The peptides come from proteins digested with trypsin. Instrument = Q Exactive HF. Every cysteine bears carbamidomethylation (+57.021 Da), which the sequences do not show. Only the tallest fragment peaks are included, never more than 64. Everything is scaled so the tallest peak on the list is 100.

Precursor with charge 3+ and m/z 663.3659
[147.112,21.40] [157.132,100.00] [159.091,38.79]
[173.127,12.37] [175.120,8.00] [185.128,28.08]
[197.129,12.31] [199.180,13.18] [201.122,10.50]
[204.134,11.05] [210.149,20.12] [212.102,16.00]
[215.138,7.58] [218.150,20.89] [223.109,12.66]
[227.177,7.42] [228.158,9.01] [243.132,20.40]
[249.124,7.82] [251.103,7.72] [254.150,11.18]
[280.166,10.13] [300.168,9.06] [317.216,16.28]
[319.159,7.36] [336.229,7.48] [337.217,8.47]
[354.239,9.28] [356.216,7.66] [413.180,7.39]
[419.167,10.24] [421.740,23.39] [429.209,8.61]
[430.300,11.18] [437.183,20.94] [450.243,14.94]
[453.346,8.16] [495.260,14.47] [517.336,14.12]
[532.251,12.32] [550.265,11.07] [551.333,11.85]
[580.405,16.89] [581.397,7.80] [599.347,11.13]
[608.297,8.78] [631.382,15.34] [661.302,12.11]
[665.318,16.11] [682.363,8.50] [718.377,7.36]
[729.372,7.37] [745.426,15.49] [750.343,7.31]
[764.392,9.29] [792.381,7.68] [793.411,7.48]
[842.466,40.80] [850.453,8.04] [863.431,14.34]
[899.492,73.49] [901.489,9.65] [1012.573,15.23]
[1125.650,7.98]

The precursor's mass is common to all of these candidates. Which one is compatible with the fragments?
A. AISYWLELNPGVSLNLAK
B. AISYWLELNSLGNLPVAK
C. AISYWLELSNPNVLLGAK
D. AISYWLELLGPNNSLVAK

D - AISYWLELLGPNNSLVAK.

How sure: confident
Labelled peaks: 147.112 y(1), 157.132 a(2), 159.091 imm(W), 185.128 b(2), 201.122 y(2)-NH3, 212.102 int. PN, 215.138 int. LE-CO, 218.150 y(2), 223.109 int. SY-CO, 243.132 int. LE, 251.103 int. SY, 254.150 b(3)-H2O, 300.168 int. WL, 317.216 y(3), 356.216 int. LEL, 419.167 int. SYW-H2O, 421.740 y(8) 2+, 429.209 int. WLE, 430.300 y(4), 437.183 int. SYW, 450.243 y(9) 2+, 517.336 y(5), 550.265 int. ISYW, 631.382 y(6), 745.426 y(7), 842.466 y(8), 850.453 y(15)-NH3 2+, 863.431 b(7), 899.492 y(9), 1012.573 y(10), 1125.650 y(11)